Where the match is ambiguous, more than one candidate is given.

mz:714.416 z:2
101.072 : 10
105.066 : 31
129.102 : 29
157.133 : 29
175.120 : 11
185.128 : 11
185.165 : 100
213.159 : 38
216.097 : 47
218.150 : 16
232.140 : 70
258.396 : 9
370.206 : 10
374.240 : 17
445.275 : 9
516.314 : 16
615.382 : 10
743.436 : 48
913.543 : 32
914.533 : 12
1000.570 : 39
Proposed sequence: LVSQSGIGAVAAGVAK
Assignment confidence: 99%
Share of listed intensity explained: 69%
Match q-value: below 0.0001
Residues the ladder does not order: L1-V2, S3-Q4, G6-I7, G8-A9, G13-V14, A15-K16
What each peak is:
ion	m/z
a2	185.17
y9	743.44
int SQ	216.10
y12	1000.57
b2	213.16
y11	913.54
y1-H2O	129.10
y4	374.24
y6	516.31
y2	218.15
imm(Q)	101.07
y7	615.38
y5	445.28

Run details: The sample comes from Microbacterium sp. LEw-1055. Protein digestion was performed with trypsin. Instrument of acquisition: Q Exactive HF.